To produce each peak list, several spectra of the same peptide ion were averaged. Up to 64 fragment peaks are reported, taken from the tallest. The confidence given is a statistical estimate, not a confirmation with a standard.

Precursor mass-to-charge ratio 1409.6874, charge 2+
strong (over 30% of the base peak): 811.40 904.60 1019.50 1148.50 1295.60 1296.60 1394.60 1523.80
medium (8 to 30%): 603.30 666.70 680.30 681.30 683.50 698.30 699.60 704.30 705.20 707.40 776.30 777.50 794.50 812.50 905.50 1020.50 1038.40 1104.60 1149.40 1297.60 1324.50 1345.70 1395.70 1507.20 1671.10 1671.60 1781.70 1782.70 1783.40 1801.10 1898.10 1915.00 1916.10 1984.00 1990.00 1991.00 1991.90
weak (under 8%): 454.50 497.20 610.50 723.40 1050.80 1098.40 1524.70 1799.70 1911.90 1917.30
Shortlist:
- AQGQAEILPENC[+57.0215]LVFEDSITGVQSGR (confidence 0.90)
Molecular formula: C119H192N34O43S; Monoisotopic mass: 2817.3603 Da; Intensity explained: 72%; Backbone bonds with an ion: 10 of 25; From protein: Putative uncharacterized hydrolase C1020.07 (SPCC1020.07, O59760); Position in protein: 167-192
Ions assigned: {"y12": 1295.60, "y9": 904.60, "b8": 811.40, "y10": 1019.50, "b14": 1523.80, "y11": 1148.50, "y13": 1394.60, "y12 13C": 1296.60, "y18-H2O 13C": 1991.00, "b8-NH3": 794.50, "y7": 704.30, "y18-H2O": 1990.00, "y11 13C": 1149.40, "y16": 1781.70, "b7-NH3": 681.30, "y9 13C": 905.50, "b17 13C": 1916.10, "y6": 603.30, "b17": 1915.00, "b7-H2O": 680.30, "y13 13C": 1395.70, "y16 13C": 1782.70, "y7 13C": 705.20, "b7": 698.30, "b18-H2O": 1984.00, "b8 13C": 812.50, "b16": 1799.70, "b14 13C": 1524.70}

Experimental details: The sample derives from Schizosaccharomyces pombe. Fragmented using CID. The fragment scans are low resolution (about ±0.5 m/z).